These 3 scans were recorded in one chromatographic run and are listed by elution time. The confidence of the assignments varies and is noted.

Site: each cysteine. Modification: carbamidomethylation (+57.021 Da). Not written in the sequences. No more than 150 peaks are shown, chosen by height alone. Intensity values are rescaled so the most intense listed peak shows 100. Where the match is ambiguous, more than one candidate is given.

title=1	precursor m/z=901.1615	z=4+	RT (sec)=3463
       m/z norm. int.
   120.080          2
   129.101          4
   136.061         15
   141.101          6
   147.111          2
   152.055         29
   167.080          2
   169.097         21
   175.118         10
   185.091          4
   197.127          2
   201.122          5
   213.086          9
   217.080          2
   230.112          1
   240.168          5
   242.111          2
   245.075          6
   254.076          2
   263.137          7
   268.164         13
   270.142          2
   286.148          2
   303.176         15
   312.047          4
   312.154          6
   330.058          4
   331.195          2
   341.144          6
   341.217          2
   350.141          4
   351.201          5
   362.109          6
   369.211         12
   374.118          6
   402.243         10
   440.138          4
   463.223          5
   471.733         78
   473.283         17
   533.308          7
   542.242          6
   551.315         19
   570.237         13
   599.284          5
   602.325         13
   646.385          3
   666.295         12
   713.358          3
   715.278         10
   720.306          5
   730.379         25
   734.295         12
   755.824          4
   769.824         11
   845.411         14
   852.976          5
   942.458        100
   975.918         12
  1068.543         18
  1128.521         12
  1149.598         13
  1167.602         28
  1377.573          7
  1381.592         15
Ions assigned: y1 = 175.118, y2 = 303.176, y3 = 402.243, y4 = 473.283, y5 = 602.325, y6 = 730.379, y7 = 845.411, y8 = 942.458, y8^2 = 471.733, y10 = 1128.521, b3 = 242.111, b6 = 551.315, b11 = 1068.543, b12 = 1167.602, y2-NH3 = 286.148, y6-NH3 = 713.358, y8-NH3^2 = 463.223, b6-H2O = 533.308, b12-H2O = 1149.598, PA-CO internal = 141.101, PS-H2O internal = 167.080, PA internal = 169.097, PS internal = 185.091, VP internal = 197.127, VT internal = 201.122, PD internal = 213.086, ES internal = 217.080, DE internal = 245.075, PAV internal = 268.164, TPA internal = 270.142, PVD internal = 312.154, PDQ internal = 341.144, TPAV internal = 369.211, DEE internal = 374.118, PVDEE internal = 570.237
Candidates, best first:
1. GPSPLVTM(ox)TPAVPAVT(ph)PVDEESSDGEPDQEAVQR (prob. 0.55)
2. GPSPLVTM(ox)TPAVPAVTPVDEES(ph)SDGEPDQEAVQR (prob. 0.15)
3. GPSPLVTM(ox)TPAVPAVTPVDEESS(ph)DGEPDQEAVQR (prob. 0.15)
The site of the modification is ambiguous.

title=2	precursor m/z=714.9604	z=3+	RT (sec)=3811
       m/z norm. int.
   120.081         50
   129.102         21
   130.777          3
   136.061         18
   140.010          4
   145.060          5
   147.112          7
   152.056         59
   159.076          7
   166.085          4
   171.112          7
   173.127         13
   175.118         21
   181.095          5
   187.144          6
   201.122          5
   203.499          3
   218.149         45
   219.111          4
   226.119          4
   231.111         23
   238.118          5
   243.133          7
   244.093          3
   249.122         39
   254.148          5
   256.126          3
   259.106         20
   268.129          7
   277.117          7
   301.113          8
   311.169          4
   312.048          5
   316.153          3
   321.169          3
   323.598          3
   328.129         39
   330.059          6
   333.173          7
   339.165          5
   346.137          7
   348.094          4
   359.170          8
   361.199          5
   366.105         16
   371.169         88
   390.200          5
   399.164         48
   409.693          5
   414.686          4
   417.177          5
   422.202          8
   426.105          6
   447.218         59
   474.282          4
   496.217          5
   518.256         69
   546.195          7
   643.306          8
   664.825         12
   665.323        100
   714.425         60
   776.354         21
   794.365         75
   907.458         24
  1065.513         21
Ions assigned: y1 = 147.112, y2 = 218.149, y3 = 333.173, y4 = 390.200, y5 = 447.218, y6 = 518.256, y7 = 665.323, y8 = 794.365, y9 = 907.458, y11 = 1065.513, b2 = 277.117, y1-H2O = 129.102, y2-NH3 = 201.122, y3-NH3 = 316.153, y8-H2O = 776.354, b2-H2O = 259.106, b3-H3PO4 = 346.137, b3-H2O = 426.105, b4-H3PO4 = 417.177, a2 = 249.122, TG internal = 159.076, FA internal = 219.111, APS-H2O internal = 238.118, LE internal = 243.133, GDA internal = 244.093, APS internal = 256.126, AGGD internal = 301.113, PST(ph)-H2O internal = 348.094, PST(ph) internal = 366.105, immonium F = 120.081
Candidates, best first:
1. EFS(ph)APST(ph)PTGTLEFAGGDAK (prob. 0.40)
2. EFS(ph)APS(ph)TPTGTLEFAGGDAK (prob. 0.35)
3. EFSAPS(ph)T(ph)PTGTLEFAGGDAK (prob. 0.10)
4. EFS(ph)APSTPT(ph)GTLEFAGGDAK (prob. 0.05)
The site of the modification is ambiguous.

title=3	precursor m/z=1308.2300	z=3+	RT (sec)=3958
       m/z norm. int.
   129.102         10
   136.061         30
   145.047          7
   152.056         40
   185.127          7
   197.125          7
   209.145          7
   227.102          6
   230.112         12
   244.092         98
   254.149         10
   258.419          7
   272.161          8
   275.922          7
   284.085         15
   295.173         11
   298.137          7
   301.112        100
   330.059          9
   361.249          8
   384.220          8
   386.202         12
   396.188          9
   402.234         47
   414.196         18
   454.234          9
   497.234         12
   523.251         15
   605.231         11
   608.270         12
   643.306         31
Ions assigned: y4 = 402.234, b2 = 244.092, b3 = 301.112, b4 = 414.196, b6 = 643.306, y1-H2O = 129.102, y4-H2O = 384.220, b3-NH3 = 284.085, b4-H2O = 396.188, b5-H2O = 497.234, a4 = 386.202, AI internal = 185.127, TQ internal = 230.112, GIT-H2O internal = 254.149, GIT internal = 272.161, PDS(ph)PK internal = 605.231
Candidates, best first:
1. NEGITQPLPDS(ph)PKPMGTDQAIDALSSDFTCSS(ph)PTGK (prob. 0.20)
2. NEGITQPLPDSPKPMGTDQAIDALS(ph)SDFTCSS(ph)PTGK (prob. 0.05)
3. NEGITQPLPDSPKPMGTDQAIDALSS(ph)DFTCSS(ph)PTGK (prob. 0.05)
4. something unlisted (prob. 0.70)
The site of the modification is ambiguous.

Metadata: The origin of the sample is Mus musculus. Cells lysed in 8 M urea, reduced, alkylated, trypsin-bead digested, C18 desalted; phosphopeptides enriched with TiO2; label-free LC-MS/MS on Q Exactive, Mascot search, Pescal quantification. Protease: trypsin. Source instrument: Q Exactive.